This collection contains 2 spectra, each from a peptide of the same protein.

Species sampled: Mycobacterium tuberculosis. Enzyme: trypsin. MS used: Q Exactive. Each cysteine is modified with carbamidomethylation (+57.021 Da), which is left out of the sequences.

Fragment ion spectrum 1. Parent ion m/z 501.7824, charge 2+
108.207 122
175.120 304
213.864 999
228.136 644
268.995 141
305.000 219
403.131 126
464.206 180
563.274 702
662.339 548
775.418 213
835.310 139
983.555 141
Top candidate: AGVLVVSSDR
Probability correct: 99%
Labelled peaks:
ion	m/z
y1+ +R	175.120
y4+ +SSD	464.206
y5+ +V	563.274
y6+ +V	662.339
y7+ +L	775.418
b3+ +AGV	228.136

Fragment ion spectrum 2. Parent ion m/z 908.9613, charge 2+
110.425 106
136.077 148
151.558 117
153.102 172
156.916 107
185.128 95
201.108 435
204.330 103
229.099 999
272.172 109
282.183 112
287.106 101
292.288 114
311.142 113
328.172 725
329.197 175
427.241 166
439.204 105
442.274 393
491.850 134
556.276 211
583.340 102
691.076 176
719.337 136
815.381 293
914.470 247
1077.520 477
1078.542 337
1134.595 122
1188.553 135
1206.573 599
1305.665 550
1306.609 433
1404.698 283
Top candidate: IAPMVVEYVEEDIGPR
Probability correct: 99%
Labelled peaks:
ion	m/z
y2+ +PR	272.172
y3+ +G	329.197
y4+ +I	442.274
y7+ +EED	815.381
y8+ +V	914.470
y9+ +Y	1077.520
y10+ +E	1206.573
y12+ +VV	1404.698
b2+ +IA	185.128
b3+ +P	282.183
y10-H2O+	1188.553
internal PMV	328.172
internal PMVV	427.241
immonium Y	136.077

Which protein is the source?
ATP synthase gamma chain (atpG, P9WPU9).

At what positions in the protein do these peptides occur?
AGVLVVSSDR (77-86), IAPMVVEYVEEDIGPR (202-217).

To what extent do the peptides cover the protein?
A total of 26 of 305 residues (9%).